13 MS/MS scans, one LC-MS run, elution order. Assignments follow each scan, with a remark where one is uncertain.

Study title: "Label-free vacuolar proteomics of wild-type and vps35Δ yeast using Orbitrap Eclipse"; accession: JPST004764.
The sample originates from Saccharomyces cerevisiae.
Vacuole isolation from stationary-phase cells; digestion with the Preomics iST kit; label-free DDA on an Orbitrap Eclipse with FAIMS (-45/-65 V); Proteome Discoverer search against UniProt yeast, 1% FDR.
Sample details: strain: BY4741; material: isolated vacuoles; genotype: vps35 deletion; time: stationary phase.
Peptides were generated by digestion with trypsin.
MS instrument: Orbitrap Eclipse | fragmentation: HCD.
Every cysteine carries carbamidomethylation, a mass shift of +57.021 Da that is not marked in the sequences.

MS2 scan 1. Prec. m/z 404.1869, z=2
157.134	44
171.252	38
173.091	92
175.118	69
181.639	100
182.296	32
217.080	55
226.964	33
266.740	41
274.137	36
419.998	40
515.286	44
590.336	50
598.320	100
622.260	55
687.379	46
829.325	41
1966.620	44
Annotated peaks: none
Sequences that fit: no confident match

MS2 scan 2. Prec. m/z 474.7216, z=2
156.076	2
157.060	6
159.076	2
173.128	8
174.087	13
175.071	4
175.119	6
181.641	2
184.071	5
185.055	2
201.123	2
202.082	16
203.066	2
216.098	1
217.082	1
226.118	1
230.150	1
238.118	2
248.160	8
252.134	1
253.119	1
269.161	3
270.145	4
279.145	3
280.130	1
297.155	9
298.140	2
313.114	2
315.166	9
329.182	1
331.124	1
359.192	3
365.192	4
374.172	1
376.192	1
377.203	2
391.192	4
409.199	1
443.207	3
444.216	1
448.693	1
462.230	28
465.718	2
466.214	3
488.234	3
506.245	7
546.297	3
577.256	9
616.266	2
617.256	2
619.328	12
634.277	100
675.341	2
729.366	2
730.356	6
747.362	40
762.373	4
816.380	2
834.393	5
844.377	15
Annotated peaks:
y1: 175.119
internal SGG-H2O: 184.071
internal SGG: 202.082
b2: 216.098
y5^2: 253.119
b3-H2O: 297.155
b3-NH3: 298.140
b3: 315.166
internal ESGG: 331.124
y4: 376.192
p-H2O^2: 465.718
p-NH3^2: 466.214
y6-H2O: 616.266
y6-NH3: 617.256
y6: 634.277
Sequences that fit:
* QSVEESGGR (prob. 0.65)

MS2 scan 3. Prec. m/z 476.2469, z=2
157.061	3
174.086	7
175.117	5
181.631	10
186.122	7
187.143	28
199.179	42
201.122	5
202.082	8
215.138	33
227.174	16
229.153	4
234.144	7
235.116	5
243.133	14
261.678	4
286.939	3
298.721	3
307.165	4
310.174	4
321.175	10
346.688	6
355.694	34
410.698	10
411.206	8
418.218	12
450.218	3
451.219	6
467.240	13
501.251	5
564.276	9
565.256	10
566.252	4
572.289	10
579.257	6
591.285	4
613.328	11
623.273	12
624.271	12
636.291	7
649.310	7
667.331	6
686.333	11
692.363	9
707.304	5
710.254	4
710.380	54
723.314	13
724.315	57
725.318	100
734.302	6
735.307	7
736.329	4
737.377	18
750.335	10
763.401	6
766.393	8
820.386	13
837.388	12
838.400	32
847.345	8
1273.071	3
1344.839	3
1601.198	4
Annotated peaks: none
Sequences that fit: not identified

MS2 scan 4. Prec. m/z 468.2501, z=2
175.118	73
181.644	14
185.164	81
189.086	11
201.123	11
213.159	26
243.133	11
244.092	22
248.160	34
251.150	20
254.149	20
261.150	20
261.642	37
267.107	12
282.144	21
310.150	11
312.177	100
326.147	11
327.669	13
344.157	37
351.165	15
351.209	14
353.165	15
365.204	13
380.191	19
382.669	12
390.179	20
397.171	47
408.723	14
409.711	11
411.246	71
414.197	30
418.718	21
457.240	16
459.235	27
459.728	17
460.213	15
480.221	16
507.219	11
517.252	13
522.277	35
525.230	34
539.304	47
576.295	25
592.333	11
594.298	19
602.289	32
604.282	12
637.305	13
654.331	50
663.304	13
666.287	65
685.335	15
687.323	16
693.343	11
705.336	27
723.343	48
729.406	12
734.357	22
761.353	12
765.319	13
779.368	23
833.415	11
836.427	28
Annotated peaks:
y1: 175.118
a2: 185.164
b2: 213.159
y5-H2O^2: 353.165
y6-H2O^2: 409.711
y6^2: 418.718
y4: 594.298
y5-H2O: 705.336
y5: 723.343
y6: 836.427
Sequences that fit:
* VLEYQQR (prob. 0.55)

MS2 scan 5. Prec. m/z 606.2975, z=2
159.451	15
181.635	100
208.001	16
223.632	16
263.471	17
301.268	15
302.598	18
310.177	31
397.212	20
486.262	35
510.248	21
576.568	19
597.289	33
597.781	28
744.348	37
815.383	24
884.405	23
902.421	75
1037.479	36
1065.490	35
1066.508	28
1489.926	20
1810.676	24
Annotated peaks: none
Sequences that fit: no reliable match

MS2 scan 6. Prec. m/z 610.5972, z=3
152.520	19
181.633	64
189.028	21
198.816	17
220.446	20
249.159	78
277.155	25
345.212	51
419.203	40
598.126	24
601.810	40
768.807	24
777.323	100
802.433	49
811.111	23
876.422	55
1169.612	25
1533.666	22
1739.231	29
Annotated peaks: none
Sequences that fit: no reliable match

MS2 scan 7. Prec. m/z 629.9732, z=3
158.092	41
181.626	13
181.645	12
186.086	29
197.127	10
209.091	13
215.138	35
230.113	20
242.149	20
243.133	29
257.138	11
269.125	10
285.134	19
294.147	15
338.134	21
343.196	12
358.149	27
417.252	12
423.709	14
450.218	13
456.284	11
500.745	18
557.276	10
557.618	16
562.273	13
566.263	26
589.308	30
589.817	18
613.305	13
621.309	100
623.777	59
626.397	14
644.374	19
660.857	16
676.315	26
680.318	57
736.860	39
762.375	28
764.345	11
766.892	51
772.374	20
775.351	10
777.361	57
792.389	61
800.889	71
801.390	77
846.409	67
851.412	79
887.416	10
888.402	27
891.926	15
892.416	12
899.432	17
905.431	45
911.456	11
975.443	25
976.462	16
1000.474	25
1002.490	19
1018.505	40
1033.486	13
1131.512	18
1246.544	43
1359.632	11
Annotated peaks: none
Sequences that fit: unassigned

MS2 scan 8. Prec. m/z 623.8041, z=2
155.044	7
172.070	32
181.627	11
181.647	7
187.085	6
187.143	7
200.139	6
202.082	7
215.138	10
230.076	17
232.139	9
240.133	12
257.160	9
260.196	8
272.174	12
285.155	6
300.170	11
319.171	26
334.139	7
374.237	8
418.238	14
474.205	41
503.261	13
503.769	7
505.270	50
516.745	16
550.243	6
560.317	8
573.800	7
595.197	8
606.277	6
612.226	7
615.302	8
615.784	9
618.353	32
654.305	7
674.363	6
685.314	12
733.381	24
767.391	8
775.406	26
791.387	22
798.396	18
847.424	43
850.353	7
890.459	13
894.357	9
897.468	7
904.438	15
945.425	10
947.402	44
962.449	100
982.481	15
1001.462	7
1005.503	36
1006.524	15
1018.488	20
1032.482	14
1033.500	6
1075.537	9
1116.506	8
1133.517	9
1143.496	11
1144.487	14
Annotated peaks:
a2: 202.082
b2: 230.076
y5: 560.317
p-NH3^2: 615.302
y8: 904.438
b9: 1001.462
Sequences that fit:
* NDLSQENSLAR (prob. 0.40)

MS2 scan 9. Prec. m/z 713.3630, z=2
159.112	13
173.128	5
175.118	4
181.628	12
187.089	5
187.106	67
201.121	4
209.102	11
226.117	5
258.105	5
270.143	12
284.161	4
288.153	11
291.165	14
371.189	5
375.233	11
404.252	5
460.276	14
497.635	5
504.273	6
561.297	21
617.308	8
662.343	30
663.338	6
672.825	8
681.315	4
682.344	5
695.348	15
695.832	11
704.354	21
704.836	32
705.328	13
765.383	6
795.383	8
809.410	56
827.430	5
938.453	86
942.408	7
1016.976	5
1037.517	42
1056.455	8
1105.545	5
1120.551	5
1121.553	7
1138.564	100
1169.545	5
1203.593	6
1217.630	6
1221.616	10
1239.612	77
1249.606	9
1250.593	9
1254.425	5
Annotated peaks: none
Sequences that fit: unidentified

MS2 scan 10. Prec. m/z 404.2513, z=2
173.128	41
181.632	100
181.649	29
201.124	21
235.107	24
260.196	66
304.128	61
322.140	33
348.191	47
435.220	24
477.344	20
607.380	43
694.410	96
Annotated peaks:
a2: 173.128
b2: 201.124
internal SF: 235.107
y2: 260.196
internal SSF-H2O: 304.128
internal SSF: 322.140
internal SFL: 348.191
b4: 435.220
y5: 607.380
y6: 694.410
Sequences that fit:
* LSSFLIK (prob. 0.50)
* LSSFILK (prob. 0.30)
Mass alone cannot separate the I and L versions.

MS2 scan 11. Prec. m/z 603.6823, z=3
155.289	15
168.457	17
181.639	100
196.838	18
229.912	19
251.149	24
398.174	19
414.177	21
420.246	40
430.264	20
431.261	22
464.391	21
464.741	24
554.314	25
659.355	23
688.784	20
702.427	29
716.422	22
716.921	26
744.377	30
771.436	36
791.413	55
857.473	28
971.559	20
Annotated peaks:
b2: 251.149
b7^2: 420.246
y10^2: 554.314
b6: 702.427
y7: 744.377
y14-NH3^2: 771.436
y8: 857.473
Sequences that fit:
* HLQPILHLLNTPVGEK (prob. 0.90)
Elemental formula: C83H137N23O22
Source protein: TATA-binding protein-associated factor MOT1 (MOT1, P32333)
Protein's organism: Saccharomyces cerevisiae

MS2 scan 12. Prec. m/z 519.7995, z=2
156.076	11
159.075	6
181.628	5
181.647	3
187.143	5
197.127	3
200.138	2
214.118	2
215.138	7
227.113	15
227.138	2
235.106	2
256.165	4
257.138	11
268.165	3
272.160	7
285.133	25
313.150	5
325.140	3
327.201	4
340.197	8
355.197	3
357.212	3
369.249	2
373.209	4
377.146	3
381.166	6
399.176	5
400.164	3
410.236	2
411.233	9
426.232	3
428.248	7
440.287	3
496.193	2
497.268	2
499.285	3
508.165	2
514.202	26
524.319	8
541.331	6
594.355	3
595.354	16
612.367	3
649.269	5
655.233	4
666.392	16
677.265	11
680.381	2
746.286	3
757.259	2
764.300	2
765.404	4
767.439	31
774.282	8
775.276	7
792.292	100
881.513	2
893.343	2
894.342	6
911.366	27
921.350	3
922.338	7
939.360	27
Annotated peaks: none
Sequences that fit: no peptide assigned

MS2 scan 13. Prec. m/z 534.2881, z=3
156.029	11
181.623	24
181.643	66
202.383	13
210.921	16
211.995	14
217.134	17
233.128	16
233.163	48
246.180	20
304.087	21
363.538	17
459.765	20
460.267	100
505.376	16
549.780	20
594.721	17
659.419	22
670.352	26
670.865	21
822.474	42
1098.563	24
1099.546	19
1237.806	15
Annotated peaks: none
Sequences that fit: no peptide assigned